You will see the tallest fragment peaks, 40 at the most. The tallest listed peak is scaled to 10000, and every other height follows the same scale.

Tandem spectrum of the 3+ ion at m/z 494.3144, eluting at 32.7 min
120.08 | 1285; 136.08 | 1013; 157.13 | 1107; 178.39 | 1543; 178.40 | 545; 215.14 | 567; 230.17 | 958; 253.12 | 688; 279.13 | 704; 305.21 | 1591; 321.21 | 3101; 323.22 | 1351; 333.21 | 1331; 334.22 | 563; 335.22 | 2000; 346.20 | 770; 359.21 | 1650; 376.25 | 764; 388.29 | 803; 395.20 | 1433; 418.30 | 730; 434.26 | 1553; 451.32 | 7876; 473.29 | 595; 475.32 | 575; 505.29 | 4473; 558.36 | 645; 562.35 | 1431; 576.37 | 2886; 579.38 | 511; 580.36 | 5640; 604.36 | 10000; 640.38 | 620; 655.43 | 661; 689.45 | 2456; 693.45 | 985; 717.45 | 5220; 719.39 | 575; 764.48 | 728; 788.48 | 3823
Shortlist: {"(tmtpro)-EAVLAIEK(tmtpro)": "99%"}
PTMs: a TMTpro tag on the N-terminus and a TMTpro tag on K8 | Formula: C55[13C]14H119N11[15N]4O19 | Calculated monoisotopic mass: 1479.9158 Da | Precursor mass error: +3.8 ppm | Intensity explained: 64% | Bond coverage: 7 of 7 | From protein: ADP-ribosylation factor-binding protein GGA1 (GGA1, Q06336) | Residues: 59-66 | Protein's organism: Saccharomyces cerevisiae
What each peak is:
305.21 intact tag
434.26 b1
451.32 y1
505.29 b2
562.35 y2-H2O
576.37 a3
580.36 y2
604.36 b3
689.45 a4
693.45 y3
717.45 b4
764.48 y4
788.48 b5

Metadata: The sample under study is from Saccharomyces cerevisiae. Sample details: strain: W303; material: cells; genotype: wild type; medium: YEPD (yeast extract, peptone, glucose); method: TMT isobaric labelling. The proteins had been digested by trypsin. MS/MS fragmentation: HCD.